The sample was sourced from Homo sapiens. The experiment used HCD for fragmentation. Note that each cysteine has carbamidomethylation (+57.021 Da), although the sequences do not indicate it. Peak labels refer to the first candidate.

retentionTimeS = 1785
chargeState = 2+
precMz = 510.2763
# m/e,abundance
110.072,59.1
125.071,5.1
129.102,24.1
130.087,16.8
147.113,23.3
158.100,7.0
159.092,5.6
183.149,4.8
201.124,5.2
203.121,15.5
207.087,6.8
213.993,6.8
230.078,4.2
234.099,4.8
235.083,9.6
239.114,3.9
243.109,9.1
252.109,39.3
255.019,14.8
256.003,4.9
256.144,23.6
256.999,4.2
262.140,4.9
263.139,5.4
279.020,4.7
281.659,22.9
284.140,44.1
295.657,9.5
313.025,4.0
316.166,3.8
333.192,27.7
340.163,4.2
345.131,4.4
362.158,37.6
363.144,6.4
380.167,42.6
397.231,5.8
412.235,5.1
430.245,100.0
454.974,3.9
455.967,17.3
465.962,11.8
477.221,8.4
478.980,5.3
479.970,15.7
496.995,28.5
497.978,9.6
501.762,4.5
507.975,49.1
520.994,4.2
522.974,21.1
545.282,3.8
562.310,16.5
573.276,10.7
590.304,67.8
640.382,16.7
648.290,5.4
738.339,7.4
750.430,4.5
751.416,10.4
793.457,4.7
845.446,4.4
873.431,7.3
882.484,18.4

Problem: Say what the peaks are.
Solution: 147.113 y1, 333.192 y2, 430.245 y3, 640.382 y5, 882.484 y7, 252.109 b2, 380.167 b3, 477.221 b4, 239.114 b4^2, 590.304 b5, 295.657 b5^2, 873.431 b7, 129.102 y1-18, 130.087 y1-17, 316.166 y2-17, 412.235 y3-18, 751.416 y6-17, 234.099 b2-18, 235.083 b2-17, 362.158 b3-18, 363.144 b3-17, 573.276 b5-17, 562.310 a5, 845.446 a7, 501.762 precursor-17^2, 243.109 int. NQ, 256.144 int. PW-28, 284.140 int. PW, 340.163 int. NQP, 110.072 imm H, 159.092 imm W

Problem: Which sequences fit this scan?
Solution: HNQPIPWK (firm)

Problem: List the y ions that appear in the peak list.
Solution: y1, y2, y3, y5 and y7.

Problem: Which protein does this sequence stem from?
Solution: SREBP regulating gene protein (SPRING1, Q9H741), residues 53 to 60.

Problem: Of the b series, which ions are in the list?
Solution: b2, b3, b4, b5 and b7.